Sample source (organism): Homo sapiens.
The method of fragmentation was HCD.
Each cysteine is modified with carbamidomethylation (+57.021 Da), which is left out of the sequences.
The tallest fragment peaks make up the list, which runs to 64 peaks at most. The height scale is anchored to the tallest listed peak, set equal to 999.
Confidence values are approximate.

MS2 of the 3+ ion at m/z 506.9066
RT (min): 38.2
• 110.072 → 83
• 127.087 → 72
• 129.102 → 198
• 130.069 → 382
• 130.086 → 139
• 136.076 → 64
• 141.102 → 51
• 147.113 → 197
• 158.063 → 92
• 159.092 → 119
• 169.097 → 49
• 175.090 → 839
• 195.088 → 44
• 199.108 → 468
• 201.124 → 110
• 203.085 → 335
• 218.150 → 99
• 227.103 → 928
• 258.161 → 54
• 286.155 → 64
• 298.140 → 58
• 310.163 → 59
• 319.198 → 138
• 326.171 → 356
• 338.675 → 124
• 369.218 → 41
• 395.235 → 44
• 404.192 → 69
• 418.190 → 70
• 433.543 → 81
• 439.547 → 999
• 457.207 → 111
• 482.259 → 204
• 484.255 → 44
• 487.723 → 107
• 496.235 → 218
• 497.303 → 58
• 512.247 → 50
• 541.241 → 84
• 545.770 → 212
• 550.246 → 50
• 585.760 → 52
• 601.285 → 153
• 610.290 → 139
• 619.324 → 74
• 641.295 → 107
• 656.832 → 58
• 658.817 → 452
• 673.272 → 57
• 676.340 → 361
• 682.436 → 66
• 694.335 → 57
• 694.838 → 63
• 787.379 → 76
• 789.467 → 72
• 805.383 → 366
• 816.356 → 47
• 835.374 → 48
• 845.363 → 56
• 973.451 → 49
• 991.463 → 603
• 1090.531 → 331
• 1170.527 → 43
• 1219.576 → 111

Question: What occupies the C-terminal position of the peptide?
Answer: Lysine [K].

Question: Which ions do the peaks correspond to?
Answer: 110.07 (Imm-H) | 129.10 (y1-18) | 130.09 (y1-17) | 136.08 (Imm-Y) | 141.10 (internal-AP-28) | 147.11 (y1) | 159.09 (Imm-W) | 169.10 (internal-AP) | 175.09 (a2) | 195.09 (internal-GH) | 199.11 (internal-PE-28) | 201.12 (y2-17) | 203.09 (b2) | 218.15 (y2) | 227.10 (internal-PE) | 258.16 (internal-VW-28) | 286.16 (internal-VW) | 298.14 (internal-APE) | 310.16 (y5^2+) | 319.20 (y3) | 326.17 (internal-PEV) | 338.68 (y6^2+) | 439.55 (y11^3+) | 482.26 (y4) | 487.72 (y8-17^2+) | 496.24 (y8^2+) | 512.25 (internal-PEVW) | 545.77 (y9^2+) | 601.29 (y10-18^2+) | 610.29 (y10^2+) | 619.32 (y5) | 641.30 (internal-PEVWE) | 658.82 (y11^2+) | 676.34 (y6) | 694.34 (y12^2+) | 694.84 (y12^2+ iso1) | 787.38 (y7-18) | 805.38 (y7) | 973.45 (y8-18) | 991.46 (y8) | 1090.53 (y9) | 1219.58 (y10)

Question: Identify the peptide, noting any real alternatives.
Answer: MAPEVWEGHYTAK
Conf.: 99%
Other possibilities: n/a